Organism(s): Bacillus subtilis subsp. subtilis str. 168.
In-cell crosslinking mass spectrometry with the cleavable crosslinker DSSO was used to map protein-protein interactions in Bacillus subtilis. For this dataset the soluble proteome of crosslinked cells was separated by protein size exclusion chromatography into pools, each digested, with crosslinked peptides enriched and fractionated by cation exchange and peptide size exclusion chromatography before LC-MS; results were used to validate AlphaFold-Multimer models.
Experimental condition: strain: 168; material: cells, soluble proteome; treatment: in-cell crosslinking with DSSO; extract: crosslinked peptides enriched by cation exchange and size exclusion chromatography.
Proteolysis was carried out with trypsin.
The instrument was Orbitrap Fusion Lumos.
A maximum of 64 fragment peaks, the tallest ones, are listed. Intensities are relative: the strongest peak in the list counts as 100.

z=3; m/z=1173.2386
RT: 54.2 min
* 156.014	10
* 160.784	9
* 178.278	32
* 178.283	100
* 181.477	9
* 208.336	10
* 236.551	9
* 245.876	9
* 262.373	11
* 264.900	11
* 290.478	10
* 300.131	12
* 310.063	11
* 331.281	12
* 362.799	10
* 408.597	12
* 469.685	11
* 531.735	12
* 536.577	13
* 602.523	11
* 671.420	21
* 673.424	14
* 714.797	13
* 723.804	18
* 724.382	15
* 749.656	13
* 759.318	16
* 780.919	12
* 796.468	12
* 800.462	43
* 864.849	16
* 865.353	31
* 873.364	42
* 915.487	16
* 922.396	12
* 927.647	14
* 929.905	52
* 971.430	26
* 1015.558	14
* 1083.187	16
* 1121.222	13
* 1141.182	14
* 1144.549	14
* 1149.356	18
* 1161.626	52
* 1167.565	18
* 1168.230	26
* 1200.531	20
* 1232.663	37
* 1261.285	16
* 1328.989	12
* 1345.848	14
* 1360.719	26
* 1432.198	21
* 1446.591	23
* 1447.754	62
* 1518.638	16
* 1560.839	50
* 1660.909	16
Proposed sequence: SAIANAEHNYEMDANNLVISQAFVDEGPTLKR (prob. 0.90)
Elemental formula: C151H237N43O52S | Theoretical neutral mass: 3516.6943 Da | Bonds covered: 13 of 31 | Residues whose order the peaks leave open: S1-E11, M12-D13, F23-V24, G27-R32
Fragment ions: {"671.420": "y6", "800.462": "y7", "915.487": "y8", "1161.626": "y10", "1232.663": "y11", "1360.719": "y12", "1447.754": "y13", "724.382": "y13++", "1560.839": "y14", "780.919": "y14++", "1200.531": "b11", "1446.591": "b13", "723.804": "b13++", "759.318": "b14++", "873.364": "b16++", "929.905": "b17++", "714.797": "b13-H2O++", "864.849": "b16-NH3++", "1167.565": "parent-NH3+++", "300.131": "internal-ANN", "865.353": "b16-NH3++ isotope"}